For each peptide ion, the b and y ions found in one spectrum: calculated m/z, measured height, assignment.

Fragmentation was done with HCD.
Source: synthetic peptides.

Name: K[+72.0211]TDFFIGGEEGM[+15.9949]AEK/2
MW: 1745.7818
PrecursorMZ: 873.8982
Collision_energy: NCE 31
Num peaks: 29
147.113 29 y(1)
276.155 7 y(2)
302.171 52 b(2)
347.193 14 y(3)
417.198 100 b(3)
441.224 7 b(7)^2
462.192 2 y(9)^2
494.228 6 y(4)
534.256 1 b(9)^2
551.249 21 y(5)
564.266 37 b(4)
592.269 4 y(11)^2
598.777 1 b(10)^2
627.288 1 b(11)^2
680.292 16 y(6)
700.806 1 b(12)^2
711.335 21 b(5)
809.335 6 y(7)
824.419 7 b(6)
866.356 16 y(8)
881.440 3 b(7)
923.378 97 y(9)
1036.462 53 y(10)
1067.504 1 b(9)
1183.530 35 y(11)
1253.568 1 b(11)
1330.598 6 y(12)
1445.625 15 y(13)
1546.673 5 y(14)

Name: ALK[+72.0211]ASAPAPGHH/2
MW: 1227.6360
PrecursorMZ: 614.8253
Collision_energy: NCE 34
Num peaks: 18
156.077 13 y(1)
185.128 10 b(2)
293.136 6 y(2)
308.154 1 y(6)^2
350.157 3 y(3)
385.245 57 b(3)
447.210 100 y(4)
456.282 8 b(4)
518.247 7 y(5)
522.765 5 y(10)^2
543.314 2 b(5)
614.351 2 b(6)
615.300 65 y(6)
686.337 18 y(7)
773.369 41 y(8)
844.406 53 y(9)
1044.522 13 y(10)
1073.574 1 b(11)

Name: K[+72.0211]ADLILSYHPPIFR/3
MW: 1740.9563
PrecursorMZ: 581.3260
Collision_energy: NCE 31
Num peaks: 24
175.119 49 y(1)
272.160 30 b(2)
315.192 36 y(5)^2
322.187 25 y(2)
363.723 1 b(6)^2
383.722 12 y(6)^2
387.187 29 b(3)
407.239 11 b(7)^2
435.271 21 y(3)
500.271 17 b(4)
508.769 13 y(8)^2
532.324 11 y(4)
557.301 10 b(9)^2
565.311 16 y(9)^2
621.853 1 y(10)^2
629.377 100 y(5)
735.909 14 y(12)^2
766.436 19 y(6)
771.427 13 y(13)^2
813.472 2 b(7)
929.499 8 y(7)
1016.531 13 y(8)
1113.594 2 b(9)
1129.615 14 y(9)

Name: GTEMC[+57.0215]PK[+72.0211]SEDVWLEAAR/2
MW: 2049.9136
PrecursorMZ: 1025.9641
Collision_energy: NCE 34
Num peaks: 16
159.076 7 b(2)
175.119 28 y(1)
246.156 3 y(2)
288.119 15 b(3)
317.193 10 y(3)
419.159 4 b(4)
446.236 10 y(4)
559.320 8 y(5)
736.873 12 y(12)^2
745.399 19 y(6)
844.468 21 y(7)
959.495 11 y(8)
1088.537 11 y(9)
1175.569 42 y(10)
1375.685 7 y(11)
1472.738 100 y(12)

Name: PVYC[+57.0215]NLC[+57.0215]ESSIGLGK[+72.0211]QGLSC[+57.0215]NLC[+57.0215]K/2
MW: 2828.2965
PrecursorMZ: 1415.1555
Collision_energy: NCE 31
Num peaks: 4
147.113 11 y(1)
197.128 100 b(2)
894.417 27 y(7)
1079.497 9 y(9)